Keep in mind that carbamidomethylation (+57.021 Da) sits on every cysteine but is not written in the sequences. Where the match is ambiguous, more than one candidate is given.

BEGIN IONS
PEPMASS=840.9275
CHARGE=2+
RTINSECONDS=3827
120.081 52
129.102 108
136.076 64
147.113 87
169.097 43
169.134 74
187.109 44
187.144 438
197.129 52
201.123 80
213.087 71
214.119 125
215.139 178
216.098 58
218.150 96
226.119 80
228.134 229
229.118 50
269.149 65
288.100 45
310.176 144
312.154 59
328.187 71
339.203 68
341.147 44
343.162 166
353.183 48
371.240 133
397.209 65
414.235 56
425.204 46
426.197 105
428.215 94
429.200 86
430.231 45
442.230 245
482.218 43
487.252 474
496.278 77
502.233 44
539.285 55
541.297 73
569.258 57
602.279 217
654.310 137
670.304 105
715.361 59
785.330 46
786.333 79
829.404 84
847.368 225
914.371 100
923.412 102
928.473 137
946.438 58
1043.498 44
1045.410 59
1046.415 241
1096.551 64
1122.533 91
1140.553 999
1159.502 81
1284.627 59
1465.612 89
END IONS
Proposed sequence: VDINVPDVNIDGPDAK
Estimated confidence: 0.99
Theoretical neutral mass: 1679.8366 Da | Precursor mass error: +2.3 ppm | Share of listed intensity explained: 59% | Cleavages seen: 12 of 15 | Precursor neutral mass: 1679.840 Da | Order not shown by the fragments: V1-I3, P13-D14
Labelled peaks:
y11 1140.553
y5 487.252
b4 442.230
int. IN 228.134
y6 602.279
int. DIN 343.162
b3-H2O 310.176
y9 928.473
int. PDVNID 654.310
int. NV 214.119
y1-H2O 129.102
int. NVPD 426.197
y2 218.150
y11-H2O 1122.533
y1 147.113
y8 829.404
y2-NH3 201.123
int. VP-CO 169.134
b5 541.297
b3 328.187
int. PD 213.087
int. VPD 312.154
y7 715.361
a4 414.235
int. PDVNI 539.285
int. VP 197.129
int. DI 229.118
b4-NH3 425.204
y4 430.231
y10 1043.498
a2 187.109
int. GPDA 341.147
Another precursor seems to contribute: TLSSMIMEDTSGDYK/2 at m/z 839.37, with b2 215.139, y5 569.258, y6 670.304, y7 785.330, y8 914.371, y9 1045.410

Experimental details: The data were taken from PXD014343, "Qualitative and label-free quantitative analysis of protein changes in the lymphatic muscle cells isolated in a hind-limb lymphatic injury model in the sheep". Derived from Ovis aries. Experimental condition: material: primary lymphatic muscle cells (cultured); medium: DMEM high glucose with 10% fetal bovine serum; pooling: cells pooled from three sheep by leg of origin. Peptides were produced with trypsin as the protease. Instrument of acquisition: Q Exactive.